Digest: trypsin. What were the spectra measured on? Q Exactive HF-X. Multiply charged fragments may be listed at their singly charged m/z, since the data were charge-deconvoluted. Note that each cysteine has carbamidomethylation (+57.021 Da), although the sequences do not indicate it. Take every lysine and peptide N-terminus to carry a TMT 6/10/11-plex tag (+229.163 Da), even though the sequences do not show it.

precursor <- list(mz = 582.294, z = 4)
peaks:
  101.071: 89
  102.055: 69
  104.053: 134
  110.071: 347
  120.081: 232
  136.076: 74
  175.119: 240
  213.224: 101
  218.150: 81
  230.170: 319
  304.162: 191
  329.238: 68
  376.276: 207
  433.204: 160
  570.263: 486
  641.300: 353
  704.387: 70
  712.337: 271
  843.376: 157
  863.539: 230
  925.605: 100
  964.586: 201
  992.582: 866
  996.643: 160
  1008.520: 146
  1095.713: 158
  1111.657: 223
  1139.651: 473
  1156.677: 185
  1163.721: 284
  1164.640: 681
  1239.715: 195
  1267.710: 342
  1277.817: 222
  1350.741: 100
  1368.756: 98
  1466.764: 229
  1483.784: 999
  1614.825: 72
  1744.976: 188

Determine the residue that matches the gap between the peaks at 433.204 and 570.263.
Gap: 137.059 | Match: histidine (H) | Residue mass: 137.059

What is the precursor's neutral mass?
The expression (m/z − 1.00728) × 4 evaluates to 2325.147 Da.

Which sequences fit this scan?
KFEEFQTDMAAHEER
Conf.: 99%

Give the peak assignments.
101.071 -> imm. Q; 102.055 -> imm. E; 104.053 -> imm. M; 110.071 -> imm. H; 120.081 -> imm. F; 175.119 -> y1; 230.170 -> cleaved tag; 304.162 -> y2; 433.204 -> y3; 570.263 -> y4; 641.300 -> y5; 712.337 -> y6; 843.376 -> y7; 863.539 -> b3; 964.586 -> a4; 992.582 -> b4; 1111.657 -> a5; 1139.651 -> b5; 1239.715 -> a6; 1267.710 -> b6; 1350.741 -> b7-H2O; 1368.756 -> b7; 1466.764 -> b8-NH3; 1483.784 -> b8; 1614.825 -> b9

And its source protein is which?
Spectrin alpha chain, non-erythrocytic 1 (SPTAN1, Q13813), residues 190 to 204.